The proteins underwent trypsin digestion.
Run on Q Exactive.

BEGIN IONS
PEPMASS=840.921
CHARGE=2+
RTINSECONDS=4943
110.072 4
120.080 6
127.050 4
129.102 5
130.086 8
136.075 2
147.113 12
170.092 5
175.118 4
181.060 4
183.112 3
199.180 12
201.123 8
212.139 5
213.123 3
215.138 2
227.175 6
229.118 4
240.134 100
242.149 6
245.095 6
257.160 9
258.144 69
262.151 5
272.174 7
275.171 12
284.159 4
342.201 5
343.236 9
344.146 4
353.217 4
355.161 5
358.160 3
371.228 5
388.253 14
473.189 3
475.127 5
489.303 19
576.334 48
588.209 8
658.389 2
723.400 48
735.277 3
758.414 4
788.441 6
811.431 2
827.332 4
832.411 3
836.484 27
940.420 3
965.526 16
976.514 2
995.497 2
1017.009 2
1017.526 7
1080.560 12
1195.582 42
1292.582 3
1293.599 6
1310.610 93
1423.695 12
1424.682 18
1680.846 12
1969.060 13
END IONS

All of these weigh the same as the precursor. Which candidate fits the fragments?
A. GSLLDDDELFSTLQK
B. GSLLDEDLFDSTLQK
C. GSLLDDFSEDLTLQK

Answer: A (GSLLDDDELFSTLQK). The b and y ion matches total 15 for A, 11 for B and 11 for C.

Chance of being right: 99%
Annotation: 120.080 = imm. F, 127.050 = b2-H2O, 129.102 = y1-H2O, 130.086 = y1-NH3, 147.113 = y1, 183.112 = internal SL-H2O, 199.180 = internal LL-CO, 201.123 = internal SL, 215.138 = internal TL, 227.175 = internal LL, 229.118 = internal LD, 240.134 = b3-H2O, 242.149 = internal LQ, 257.160 = y2-H2O, 258.144 = b3, 275.171 = y2, 342.201 = internal LLD, 343.236 = a4, 344.146 = internal LDD, 353.217 = b4-H2O, 358.160 = internal DEL, 371.228 = b4, 388.253 = y3, 473.189 = internal DDEL, 475.127 = internal DDDE, 489.303 = y4, 576.334 = y5, 723.400 = y6, 827.332 = b8-H2O, 832.411 = precursor-NH3(2+), 836.484 = y7, 940.420 = b9-H2O, 965.526 = y8, 1080.560 = y9, 1195.582 = y10, 1292.582 = y11-H2O, 1293.599 = b12, 1310.610 = y11, 1423.695 = y12